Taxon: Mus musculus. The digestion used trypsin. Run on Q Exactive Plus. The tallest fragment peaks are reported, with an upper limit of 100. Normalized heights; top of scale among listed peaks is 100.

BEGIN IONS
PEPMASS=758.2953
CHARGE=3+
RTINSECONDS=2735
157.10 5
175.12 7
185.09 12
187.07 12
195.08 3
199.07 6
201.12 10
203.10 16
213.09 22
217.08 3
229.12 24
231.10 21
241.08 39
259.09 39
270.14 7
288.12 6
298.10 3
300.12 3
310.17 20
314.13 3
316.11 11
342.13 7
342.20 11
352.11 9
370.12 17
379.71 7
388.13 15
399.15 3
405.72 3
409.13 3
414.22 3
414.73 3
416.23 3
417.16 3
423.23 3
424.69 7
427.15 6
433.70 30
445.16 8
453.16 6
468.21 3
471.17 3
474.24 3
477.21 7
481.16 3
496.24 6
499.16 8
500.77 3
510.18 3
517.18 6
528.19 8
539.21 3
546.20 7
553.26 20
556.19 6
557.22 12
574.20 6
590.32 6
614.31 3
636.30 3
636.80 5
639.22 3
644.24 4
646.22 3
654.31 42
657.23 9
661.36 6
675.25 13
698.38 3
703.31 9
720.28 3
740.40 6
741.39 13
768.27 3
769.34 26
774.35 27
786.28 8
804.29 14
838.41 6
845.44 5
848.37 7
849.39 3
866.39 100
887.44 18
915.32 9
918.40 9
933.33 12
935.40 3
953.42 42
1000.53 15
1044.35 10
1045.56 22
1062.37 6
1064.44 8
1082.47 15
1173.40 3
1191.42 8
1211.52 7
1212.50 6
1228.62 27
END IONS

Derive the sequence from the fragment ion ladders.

The precursor at m/z 758.2953 with charge 3+ has a neutral mass of 2271.864 Da.

The y ladder begins at 19.018 (water plus a proton) and is read from the C-terminus:
y2 310.17: +291.15 = a gap that fits K + Y (order open)
y? 496.24: +186.07 = a gap that fits W, or A + D, or E + G (order open)
y? 553.26: +57.02 = G
y? 654.31: +101.05 = T
y? 769.34: +115.03 = D
y? 866.39: +97.05 = P
y? 953.42: +87.03 = S
y? 1082.47: +129.05 = E
y? 1211.52: +129.05 = E
Difference between MH+ and the last y ion: 1061.35 = a gap (residues unknown)

b ladder as read from the N-terminus, with a proton (1.007) as the base:
b2 231.10: +230.09 = a gap that fits E + T, or M + V (order open)
b3 288.12: +57.02 = G
b4 417.16: +129.04 = E
b5 546.20: +129.04 = E
b6 675.25: +129.05 = E
b7 804.29: +129.04 = E
b8 933.33: +129.04 = E
b9 1062.37: +129.04 = E
b10 1191.42: +129.05 = E

Sequence with mass gaps: [230.09]GEEEEEEEESPDTG[186.07][291.15].

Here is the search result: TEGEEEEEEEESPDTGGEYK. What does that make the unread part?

230.09: TE, 230.090 by calculation
186.07: GE, 186.064 by calculation
291.15: YK, 291.158 by calculation
Calculated mass 2271.866 Da; observed 2271.864 Da.

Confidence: 99%
Assignments: int(SP-CO) at 157.10, int(SP) at 185.09, int(EG) at 187.07, int(ES-H2O) at 199.07, a2 at 203.10, b2-H2O at 213.09, int(ES) at 217.08, b2 at 231.10, int(EE-H2O) at 241.08, int(EE) at 259.09, b3 at 288.12, int(EGE-H2O) at 298.10, int(SPD) at 300.12, y2 at 310.17, int(ESP) at 314.13, int(EGE) at 316.11, int(EEE-H2O) at 370.12, int(EEE) at 388.13, b4-H2O at 399.15, b4 at 417.16, y8-H2O(2+) at 424.69, y8(2+) at 433.70, int(EGEE) at 445.16, y9-H2O(2+) at 468.21, y9(2+) at 477.21, y4 at 496.24, int(EEEE) at 517.18, b5-H2O at 528.19, b5 at 546.20, y5 at 553.26, int(PDTGGE) at 557.22, y6-H2O at 636.30, y6 at 654.31, b6-H2O at 657.23, b6 at 675.25, y7 at 769.34, b7-H2O at 786.28, b7 at 804.29, y8-H2O at 848.37, y8 at 866.39, b8-H2O at 915.32, b8 at 933.33, y9-H2O at 935.40, y9 at 953.42, b9-H2O at 1044.35, b9 at 1062.37, y10-H2O at 1064.44, y10 at 1082.47, b10-H2O at 1173.40, b10 at 1191.42, y11 at 1211.52